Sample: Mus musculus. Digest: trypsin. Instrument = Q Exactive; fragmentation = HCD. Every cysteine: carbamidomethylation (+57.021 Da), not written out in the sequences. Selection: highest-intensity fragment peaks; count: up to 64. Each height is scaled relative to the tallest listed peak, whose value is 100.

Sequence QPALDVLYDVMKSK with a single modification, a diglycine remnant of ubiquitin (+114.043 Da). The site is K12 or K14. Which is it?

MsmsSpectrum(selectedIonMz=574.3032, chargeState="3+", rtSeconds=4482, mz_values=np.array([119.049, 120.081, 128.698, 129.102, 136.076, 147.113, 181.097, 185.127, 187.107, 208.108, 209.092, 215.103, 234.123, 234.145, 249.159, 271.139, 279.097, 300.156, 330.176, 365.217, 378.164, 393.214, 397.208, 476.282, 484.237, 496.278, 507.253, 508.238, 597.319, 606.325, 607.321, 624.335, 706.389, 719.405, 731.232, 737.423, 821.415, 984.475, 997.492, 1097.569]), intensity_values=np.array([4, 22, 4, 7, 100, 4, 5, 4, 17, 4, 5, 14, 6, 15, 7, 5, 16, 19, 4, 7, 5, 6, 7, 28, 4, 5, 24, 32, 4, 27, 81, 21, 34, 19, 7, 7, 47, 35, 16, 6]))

When tested against y1 at 147.113 and y2 at 234.145, the placement at K12 holds and the placement at K14 does not. Site = K12; peptide = QPALDVLYDVMK(gg)SK.

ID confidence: high, 99%
Peak assignments: 147.11 = y1 | 234.15 = y2 | 476.28 = y3 | 607.32 = y4 | 706.39 = y5 | 821.42 = y6 | 984.48 = y7 | 1097.57 = y8 | 624.34 = b6 | 737.42 = b7 | 129.10 = y1-H2O | 484.24 = y7-NH3++ | 208.11 = b2-H2O | 209.09 = b2-NH3 | 393.21 = b4-NH3 | 507.25 = b5-H2O | 508.24 = b5-NH3 | 606.33 = b6-H2O | 719.41 = b7-H2O | 997.49 = b9-H2O | 185.13 = internal AL | 187.11 = internal DV-CO | 215.10 = internal DV | 279.10 = internal YD | 300.16 = internal ALD | 330.18 = internal K(gg)S | 378.16 = internal YDV | 397.21 = internal PALD | 496.28 = internal PALDV | 136.08 = imm(Y)